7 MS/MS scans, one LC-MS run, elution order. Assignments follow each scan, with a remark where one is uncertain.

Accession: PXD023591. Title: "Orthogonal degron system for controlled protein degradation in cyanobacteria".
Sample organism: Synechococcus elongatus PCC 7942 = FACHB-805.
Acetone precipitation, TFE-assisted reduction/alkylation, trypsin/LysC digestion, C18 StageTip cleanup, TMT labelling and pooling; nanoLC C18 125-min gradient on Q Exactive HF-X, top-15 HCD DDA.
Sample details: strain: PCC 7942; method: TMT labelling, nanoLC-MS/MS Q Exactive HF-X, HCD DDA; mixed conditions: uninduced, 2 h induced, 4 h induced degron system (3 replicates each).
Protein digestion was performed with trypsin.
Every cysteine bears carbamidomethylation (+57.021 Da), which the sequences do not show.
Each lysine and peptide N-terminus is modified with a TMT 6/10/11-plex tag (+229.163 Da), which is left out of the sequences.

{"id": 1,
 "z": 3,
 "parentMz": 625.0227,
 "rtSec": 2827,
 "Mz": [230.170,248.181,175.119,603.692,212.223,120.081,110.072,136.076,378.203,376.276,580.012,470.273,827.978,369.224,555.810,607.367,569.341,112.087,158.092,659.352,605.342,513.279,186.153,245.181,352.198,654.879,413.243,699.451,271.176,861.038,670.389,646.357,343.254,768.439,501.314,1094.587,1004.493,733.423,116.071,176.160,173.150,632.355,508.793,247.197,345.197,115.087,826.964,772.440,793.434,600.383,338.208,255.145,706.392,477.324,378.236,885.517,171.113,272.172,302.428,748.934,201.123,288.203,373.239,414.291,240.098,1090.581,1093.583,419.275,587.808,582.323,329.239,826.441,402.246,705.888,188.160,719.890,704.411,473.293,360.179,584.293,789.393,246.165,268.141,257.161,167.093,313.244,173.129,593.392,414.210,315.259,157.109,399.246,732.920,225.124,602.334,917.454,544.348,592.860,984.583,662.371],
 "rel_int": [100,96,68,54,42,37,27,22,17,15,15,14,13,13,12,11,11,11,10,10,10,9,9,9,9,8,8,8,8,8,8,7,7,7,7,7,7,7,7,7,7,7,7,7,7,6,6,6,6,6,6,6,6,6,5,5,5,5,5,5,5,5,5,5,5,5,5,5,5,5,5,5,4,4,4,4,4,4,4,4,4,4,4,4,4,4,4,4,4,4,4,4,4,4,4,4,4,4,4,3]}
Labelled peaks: 175.119 y1 +R, 402.246 y4 +GAV, 501.314 y5 +V, 600.383 y6 +V, 699.451 y7 +V, 885.517 y9 +GE, 984.583 y10 +V, 748.934 y14^2, 587.808 b8^2, 157.109 y1-H2O, 158.092 y1-NH3, 257.161 y2-NH3, 605.342 y12-NH3^2, 603.692 precursor-CH4SO^3, 112.087 immonium R-NH3, 230.170 tag ion
Peptide call: M[Oxidation]NRLEVGEVVVGAVR [highly likely, 90%]

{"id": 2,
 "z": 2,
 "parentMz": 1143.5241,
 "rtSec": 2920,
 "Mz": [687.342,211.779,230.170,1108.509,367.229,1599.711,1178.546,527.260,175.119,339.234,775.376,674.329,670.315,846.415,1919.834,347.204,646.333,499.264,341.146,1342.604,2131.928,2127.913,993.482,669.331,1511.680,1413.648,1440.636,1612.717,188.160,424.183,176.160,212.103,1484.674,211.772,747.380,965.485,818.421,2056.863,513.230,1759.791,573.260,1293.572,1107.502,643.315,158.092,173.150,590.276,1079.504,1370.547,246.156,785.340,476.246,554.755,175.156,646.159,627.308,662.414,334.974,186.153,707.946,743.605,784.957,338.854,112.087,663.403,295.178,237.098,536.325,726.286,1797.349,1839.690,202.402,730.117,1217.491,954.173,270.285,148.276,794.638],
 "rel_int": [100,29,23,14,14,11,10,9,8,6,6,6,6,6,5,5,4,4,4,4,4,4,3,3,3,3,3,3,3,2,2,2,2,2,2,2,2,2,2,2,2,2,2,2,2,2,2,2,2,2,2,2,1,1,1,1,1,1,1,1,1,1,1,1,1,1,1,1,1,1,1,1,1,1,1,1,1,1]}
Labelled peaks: 175.119 y1 +R, 246.156 y2 +A, 347.204 y3 +T, 476.246 y4 +E, 687.342 y6 +PN, 1107.502 y10, 1178.546 y11 +A, 1293.572 y12 +D, 1440.636 y13 +F, 1511.680 y14 +A, 1612.717 y15 +T, 1759.791 y16 +F, 1919.834 y17 +C, 367.229 b1 +H, 527.260 b2 +C, 674.329 b3 +F, 775.376 b4 +T, 846.415 b5 +A, 993.482 b6 +F, 1108.509 b7 +D, 1342.604 b9 +AY, 1413.648 b10 +A, 1484.674 b11 +A, 1599.711 b12 +D, 158.092 y1-NH3, 573.260 y5-NH3, 669.331 y6-H2O, 670.315 y6-NH3, 785.340 y7-NH3, 339.234 a1, 499.264 a2, 646.333 a3, 747.380 a4, 818.421 a5, 965.485 a6, 212.103 internal PN, 341.146 internal PNE, 513.230 internal PNETA, 112.087 immonium R-NH3, 230.170 tag ion
Peptide call: HCFTAFDAYAADPNETAR [almost certain, 99%]

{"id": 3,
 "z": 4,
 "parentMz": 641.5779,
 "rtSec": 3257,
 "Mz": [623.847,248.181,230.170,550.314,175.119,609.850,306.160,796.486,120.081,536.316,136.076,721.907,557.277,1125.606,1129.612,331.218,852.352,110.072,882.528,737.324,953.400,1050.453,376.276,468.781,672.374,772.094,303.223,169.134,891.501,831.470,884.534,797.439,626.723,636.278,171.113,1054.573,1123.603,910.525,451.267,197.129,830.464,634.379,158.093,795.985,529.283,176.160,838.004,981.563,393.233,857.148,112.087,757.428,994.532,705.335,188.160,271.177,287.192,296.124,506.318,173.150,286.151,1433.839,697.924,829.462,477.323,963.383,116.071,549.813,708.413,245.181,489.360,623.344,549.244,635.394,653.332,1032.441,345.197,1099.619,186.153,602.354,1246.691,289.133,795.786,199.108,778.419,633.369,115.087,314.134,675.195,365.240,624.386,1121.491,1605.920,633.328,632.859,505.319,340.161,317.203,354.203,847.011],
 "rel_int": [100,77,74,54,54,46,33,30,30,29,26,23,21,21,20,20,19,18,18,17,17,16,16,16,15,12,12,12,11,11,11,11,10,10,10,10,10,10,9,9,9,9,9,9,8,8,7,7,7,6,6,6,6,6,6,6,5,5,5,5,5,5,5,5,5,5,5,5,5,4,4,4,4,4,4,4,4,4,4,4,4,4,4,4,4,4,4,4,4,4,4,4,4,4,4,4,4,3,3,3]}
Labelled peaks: 175.119 y1 +R, 306.160 y2 +M, 549.244 y4 +QD, 636.278 y5 +S, 737.324 y6 +T, 852.352 y7 +D, 953.400 y8 +T, 1050.453 y9 +P, 1121.491 y10 +A, 393.233 b1 +Y, 468.781 b4^2 +KEG, 1099.619 b5 +Y, 550.314 b5^2, 1246.691 b6 +F, 623.847 b6^2, 672.374 b7^2 +P, 721.907 b8^2 +V, 757.428 b9^2 +A, 158.093 y1-NH3, 289.133 y2-NH3, 1032.441 y9-H2O, 797.439 b10-NH3^2, 365.240 a1, 296.124 internal PTD-H2O, 314.134 internal PTD, 112.087 immonium R-NH3, 120.081 immonium F, 136.076 immonium Y, 230.170 tag ion
Peptide call: YKEGYFPVAPTDTSQDMR [almost certain, 99%]
Likely also present: YLQYLAQR (2+), giving 506.318 b2, 634.379 b3, 778.419 y6, 891.501 y7, 910.525 b5, 981.563 b6

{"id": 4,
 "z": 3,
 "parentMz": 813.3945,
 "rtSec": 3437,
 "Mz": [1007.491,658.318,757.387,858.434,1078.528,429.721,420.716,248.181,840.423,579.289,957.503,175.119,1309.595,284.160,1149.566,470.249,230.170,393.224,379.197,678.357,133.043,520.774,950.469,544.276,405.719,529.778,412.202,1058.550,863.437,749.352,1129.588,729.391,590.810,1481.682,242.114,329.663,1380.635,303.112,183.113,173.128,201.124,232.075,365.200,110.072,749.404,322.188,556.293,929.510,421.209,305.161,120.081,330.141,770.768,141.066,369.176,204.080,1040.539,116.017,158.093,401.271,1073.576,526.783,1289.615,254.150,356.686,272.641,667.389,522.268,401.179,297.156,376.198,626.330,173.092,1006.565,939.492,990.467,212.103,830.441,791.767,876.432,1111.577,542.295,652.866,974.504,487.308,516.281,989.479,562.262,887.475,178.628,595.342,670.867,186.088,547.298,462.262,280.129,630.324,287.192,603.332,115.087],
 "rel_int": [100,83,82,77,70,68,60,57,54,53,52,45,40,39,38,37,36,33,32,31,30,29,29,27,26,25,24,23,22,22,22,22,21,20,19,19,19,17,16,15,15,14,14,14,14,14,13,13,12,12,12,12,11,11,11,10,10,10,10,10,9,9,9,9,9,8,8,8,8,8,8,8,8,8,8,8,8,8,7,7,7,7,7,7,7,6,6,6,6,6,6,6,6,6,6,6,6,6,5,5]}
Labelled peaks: 175.119 y1 +R, 322.188 y2 +F, 393.224 y3 +A, 522.268 y4 +E, 579.289 y5 +G, 678.357 y6 +V, 863.437 y8 +NA, 950.469 y9 +S, 1007.491 y10 +G, 1078.528 y11 +A, 1149.566 y12 +A, 1309.595 y13 +C, 1380.635 y14 +A, 1481.682 y15 +T, 287.192 b1 +G, 544.276 b3 +PC, 658.318 b4 +N, 757.387 b5 +V, 858.434 b6 +T, 957.503 b7 +V, 1058.550 b8 +T, 1129.588 b9 +A, 1289.615 b10 +C, 158.093 y1-NH3, 305.161 y2-NH3, 376.198 y3-NH3, 562.262 y5-NH3, 989.479 y10-H2O, 990.467 y10-NH3, 840.423 b6-H2O, 939.492 b7-H2O, 1040.539 b8-H2O, 1111.577 b9-H2O, 516.281 a3, 630.324 a4, 729.391 a5, 830.441 a6, 929.510 a7, 173.092 internal TA, 173.128 internal VT-CO, 183.113 internal VT-H2O, 186.088 internal NA, 201.124 internal VT, 204.080 internal AC-CO, 232.075 internal AC, 303.112 internal ACA, 330.141 internal AGSN, 120.081 immonium F, 133.043 immonium C(cam), 230.170 tag ion
Peptide call: GPCNVTVTACAAGSNAVGEAFR [almost certain, 99%]

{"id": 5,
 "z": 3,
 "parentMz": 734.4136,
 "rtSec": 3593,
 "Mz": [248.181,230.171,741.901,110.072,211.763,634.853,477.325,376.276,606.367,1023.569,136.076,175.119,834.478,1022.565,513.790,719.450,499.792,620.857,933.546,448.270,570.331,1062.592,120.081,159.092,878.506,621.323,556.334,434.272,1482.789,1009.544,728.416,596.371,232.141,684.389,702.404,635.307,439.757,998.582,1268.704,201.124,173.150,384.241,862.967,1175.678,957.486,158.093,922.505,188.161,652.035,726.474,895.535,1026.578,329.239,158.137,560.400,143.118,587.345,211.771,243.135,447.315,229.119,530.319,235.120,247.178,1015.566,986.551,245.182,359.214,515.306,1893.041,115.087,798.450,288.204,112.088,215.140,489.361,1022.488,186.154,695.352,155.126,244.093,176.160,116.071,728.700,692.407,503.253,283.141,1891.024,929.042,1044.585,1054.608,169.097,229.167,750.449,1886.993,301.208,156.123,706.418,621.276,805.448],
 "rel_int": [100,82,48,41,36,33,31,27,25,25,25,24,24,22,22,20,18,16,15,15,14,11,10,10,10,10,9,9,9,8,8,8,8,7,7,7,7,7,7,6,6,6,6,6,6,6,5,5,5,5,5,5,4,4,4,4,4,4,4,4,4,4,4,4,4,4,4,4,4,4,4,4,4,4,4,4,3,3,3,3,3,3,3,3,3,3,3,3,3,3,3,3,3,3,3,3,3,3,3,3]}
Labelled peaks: 376.276 y1 +K, 477.325 y2 +T, 606.367 y3 +E, 719.450 y4 +L, 834.478 y5 +D, 933.546 y6 +V, 1062.592 y7 +E, 1175.678 y8 +I, 384.241 b6^2, 895.535 b7 +Q, 448.270 b7^2, 1026.578 b8 +M, 513.790 b8^2, 570.331 b9^2 +I, 1268.704 b10 +E, 634.853 b10^2, 684.389 b11^2 +V, 1482.789 b12 +D, 741.901 b12^2, 798.450 b13^2 +L, 862.967 b14^2 +E, 1044.585 y7-H2O, 596.371 b4-NH3, 750.449 b6-NH3, 878.506 b7-NH3, 439.757 b7-NH3^2, 1009.544 b8-NH3, 998.582 a8, 728.416 precursor-H2O^3, 283.141 internal PGQ, 112.088 immonium R-NH3, 230.171 tag ion
Peptide call: GRLGPGQMIEVDLETK [almost certain, 99%]

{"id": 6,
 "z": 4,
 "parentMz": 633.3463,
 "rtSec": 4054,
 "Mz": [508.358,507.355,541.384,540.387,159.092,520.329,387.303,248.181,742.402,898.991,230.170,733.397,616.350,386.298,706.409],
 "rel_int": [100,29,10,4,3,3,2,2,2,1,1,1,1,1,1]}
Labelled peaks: 520.329 y3 +GSK, 706.409 y4 +W, 616.350 b4, 742.402 b12^2, 733.397 b12-H2O^2, 159.092 immonium W, 230.170 tag ion
Peptide call: SEAVAVDIDRPTPPFWGSK [about even, 60%]; else something unlisted [about even, 40%]

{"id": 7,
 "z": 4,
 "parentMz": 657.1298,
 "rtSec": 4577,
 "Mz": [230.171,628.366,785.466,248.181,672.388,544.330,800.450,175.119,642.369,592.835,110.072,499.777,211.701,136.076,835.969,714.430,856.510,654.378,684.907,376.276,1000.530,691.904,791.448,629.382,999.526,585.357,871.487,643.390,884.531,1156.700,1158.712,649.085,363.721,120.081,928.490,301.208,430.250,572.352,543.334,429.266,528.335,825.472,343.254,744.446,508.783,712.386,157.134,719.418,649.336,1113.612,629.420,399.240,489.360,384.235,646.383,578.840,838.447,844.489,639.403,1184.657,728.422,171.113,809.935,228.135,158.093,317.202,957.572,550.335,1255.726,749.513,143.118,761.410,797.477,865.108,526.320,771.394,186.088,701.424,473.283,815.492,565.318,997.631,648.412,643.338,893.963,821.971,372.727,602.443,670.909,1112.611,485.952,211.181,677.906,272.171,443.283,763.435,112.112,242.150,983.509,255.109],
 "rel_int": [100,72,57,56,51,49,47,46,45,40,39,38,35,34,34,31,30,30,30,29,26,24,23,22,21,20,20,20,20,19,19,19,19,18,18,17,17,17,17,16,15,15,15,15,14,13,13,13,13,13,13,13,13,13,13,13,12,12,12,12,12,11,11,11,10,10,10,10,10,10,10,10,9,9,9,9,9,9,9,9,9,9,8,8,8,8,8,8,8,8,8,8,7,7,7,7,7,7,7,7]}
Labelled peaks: 175.119 y1 +R, 473.283 y4 +QVA, 572.352 y5 +V, 643.390 y6 +A, 714.430 y7 +A, 785.466 y8 +A, 884.531 y9 +V, 343.254 b1 +L, 1255.726 b10, 628.366 b10^2, 684.907 b11^2 +I, 728.422 b12^2 +S, 800.450 b14^2 +SG, 835.969 b15^2 +A, 871.487 b16^2 +A, 158.093 y1-NH3, 719.418 b12-H2O^2, 791.448 b14-H2O^2, 242.150 internal AAV, 230.171 tag ion
Peptide call: LAREEGLLSGISSGAAVAAAVQVAR [almost certain, 98%]
Likely also present: SFTFILK (2+), giving 376.276 y1, 489.360 y2, 565.318 b3, 602.443 y3, 712.386 b4, 749.513 y4, 825.472 b5, 997.631 y6